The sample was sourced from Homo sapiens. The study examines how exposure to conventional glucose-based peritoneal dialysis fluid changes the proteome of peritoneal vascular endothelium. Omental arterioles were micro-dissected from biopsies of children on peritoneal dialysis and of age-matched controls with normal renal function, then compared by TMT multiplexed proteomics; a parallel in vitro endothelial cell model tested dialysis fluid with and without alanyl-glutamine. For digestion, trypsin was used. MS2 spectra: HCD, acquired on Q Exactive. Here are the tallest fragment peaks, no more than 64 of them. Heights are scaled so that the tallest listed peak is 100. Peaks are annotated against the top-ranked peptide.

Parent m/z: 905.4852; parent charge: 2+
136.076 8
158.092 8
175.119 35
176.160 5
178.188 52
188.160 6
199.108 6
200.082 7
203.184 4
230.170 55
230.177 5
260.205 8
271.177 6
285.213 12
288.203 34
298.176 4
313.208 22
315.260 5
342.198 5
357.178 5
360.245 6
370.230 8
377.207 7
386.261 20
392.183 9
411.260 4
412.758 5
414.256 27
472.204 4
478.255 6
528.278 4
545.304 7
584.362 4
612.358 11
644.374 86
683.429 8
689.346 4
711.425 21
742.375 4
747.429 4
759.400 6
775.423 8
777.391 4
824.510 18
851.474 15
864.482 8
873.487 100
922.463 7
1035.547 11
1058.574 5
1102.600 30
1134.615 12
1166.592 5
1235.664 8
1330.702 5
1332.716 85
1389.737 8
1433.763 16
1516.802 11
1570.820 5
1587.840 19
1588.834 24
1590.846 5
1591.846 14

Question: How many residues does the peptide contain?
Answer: It has 13 residues.

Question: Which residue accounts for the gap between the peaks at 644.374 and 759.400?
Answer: Gap 115.026: aspartate (D), residue mass 115.027.

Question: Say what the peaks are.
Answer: 175.12 -> y1 +R, 288.20 -> y2 +L, 545.30 -> y4 +QE, 644.37 -> y5 +V, 759.40 -> y6 +D, 922.46 -> y7 +Y, 1035.55 -> y8 +L, 1134.62 -> y9 +V, 1235.66 -> y10 +T, 1332.72 -> y11 +P, 1433.76 -> y12 +T, 377.21 -> b1 +[+229.1629]-M[+15.9949], 478.26 -> b2 +T, 775.42 -> b5 +PTV, 1166.59 -> b8 +LYD, 158.09 -> y1-NH3, 271.18 -> y2-NH3, 528.28 -> y4-NH3, 742.38 -> y6-NH3, 414.26 -> b2-CH4SO, 612.36 -> b4-CH4SO, 711.43 -> b5-CH4SO, 824.51 -> b6-CH4SO, 1102.60 -> b8-CH4SO, 747.43 -> a5, 873.49 -> p-CH4SO++, 298.18 -> int. PTV, 357.18 -> int. VQE, 392.18 -> int. LYD, 411.26 -> int. PTVL, 472.20 -> int. DVQE, 136.08 -> Imm-Y, 230.17 -> tag ion

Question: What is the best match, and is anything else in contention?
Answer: [+229.1629]-M[+15.9949]TPTVLYDVQELR
Reliability: very high

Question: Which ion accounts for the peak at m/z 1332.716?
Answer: Peak at m/z 1332.716, assigned y11: the last 11 residues (PTVLYDVQELR), charge 1+.

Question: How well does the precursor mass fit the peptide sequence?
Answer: That is an error of +0.7 ppm, since the calculated m/z is 905.4845.